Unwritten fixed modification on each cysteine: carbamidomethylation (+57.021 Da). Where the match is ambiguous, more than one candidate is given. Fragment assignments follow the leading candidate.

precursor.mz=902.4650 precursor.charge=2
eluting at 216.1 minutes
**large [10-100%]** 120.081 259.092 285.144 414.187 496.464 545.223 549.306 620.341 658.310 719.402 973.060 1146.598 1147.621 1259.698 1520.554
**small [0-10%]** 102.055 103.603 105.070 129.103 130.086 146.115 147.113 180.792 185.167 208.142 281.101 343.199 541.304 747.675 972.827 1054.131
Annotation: y1 at 147.113, y5 at 549.306, y6 at 620.341, y7 at 719.402, y11 at 1146.598, y12 at 1259.698, b2 at 285.144, b3 at 414.187, b4 at 545.223, b5 at 658.310, y1-H2O at 129.103, y1-NH3 at 130.086, int EE at 259.092, E immonium at 102.055
Candidate sequences:
- (ac)-LEEMINELAVAMTAVK | confident
Elemental formula: C78H134N18O26S2
Precursor error: -0.2 ppm
Backbone bonds with an ion: 8 of 15
Protein's organism: Homo sapiens
Observed mass: 1802.915 Da
Stretches of unproven order: L1-E2, N6-A9, M12-V15

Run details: Biological source: Homo sapiens. Recorded for this sample: method: Q Exactive, LC-MS/MS. Cleaved with trypsin. Precursors were fragmented using HCD.